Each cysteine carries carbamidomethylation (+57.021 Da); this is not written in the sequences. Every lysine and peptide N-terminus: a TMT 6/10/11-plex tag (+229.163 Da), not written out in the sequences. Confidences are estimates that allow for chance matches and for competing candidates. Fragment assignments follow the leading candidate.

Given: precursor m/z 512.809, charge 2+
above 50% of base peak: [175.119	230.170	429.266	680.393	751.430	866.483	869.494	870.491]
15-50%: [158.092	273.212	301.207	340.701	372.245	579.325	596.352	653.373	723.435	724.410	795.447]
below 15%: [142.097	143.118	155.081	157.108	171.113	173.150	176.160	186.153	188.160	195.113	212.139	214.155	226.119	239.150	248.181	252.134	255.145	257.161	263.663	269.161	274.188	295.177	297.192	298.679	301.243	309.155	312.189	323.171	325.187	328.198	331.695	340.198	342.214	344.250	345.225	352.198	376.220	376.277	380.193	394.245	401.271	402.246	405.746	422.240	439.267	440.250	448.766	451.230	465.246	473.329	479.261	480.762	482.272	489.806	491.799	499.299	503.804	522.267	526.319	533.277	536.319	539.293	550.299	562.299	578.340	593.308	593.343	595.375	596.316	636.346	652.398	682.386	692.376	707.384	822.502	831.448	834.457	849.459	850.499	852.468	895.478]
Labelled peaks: {"175.119": "y1", "274.188": "y2", "345.225": "y3", "402.246": "y4", "499.299": "y5", "596.352": "y6", "298.679": "y6++", "653.373": "y7", "724.410": "y8", "301.207": "b1", "372.245": "b2", "429.266": "b3", "526.319": "b4", "680.393": "b6", "751.430": "b7", "850.499": "b8", "157.108": "y1-H2O", "158.092": "y1-NH3", "257.161": "y2-NH3", "328.198": "y3-NH3", "482.272": "y5-NH3", "579.325": "y6-NH3", "636.346": "y7-NH3", "707.384": "y8-NH3", "273.212": "a1", "344.250": "a2", "401.271": "a3", "652.398": "a6", "723.435": "a7", "822.502": "a8", "503.804": "precursor-H2O++", "143.118": "internal AV-CO", "155.081": "internal GP", "171.113": "internal AV", "195.113": "internal PP", "226.119": "internal AGP", "252.134": "internal GPP", "309.155": "internal GPPG", "323.171": "internal AGPP", "325.187": "internal PGAV", "422.240": "internal PPGAV", "230.170": "intact tag"}
Peptide call: AAGPPGAVR
Confidence in the match: very strong
Close rivals: none
Modified residues: only the fixed ones; Theoretical neutral mass: 1023.6028 Da; Intensity explained: 63%; Backbone bonds with an ion: 8 of 8; Precursor neutral mass: 1023.603 Da

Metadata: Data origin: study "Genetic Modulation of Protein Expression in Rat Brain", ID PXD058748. Species sampled: Rattus norvegicus. Conditions of this sample: material: whole brain. Digestion: trypsin. Precursors were fragmented using HCD; instrument: Orbitrap Fusion.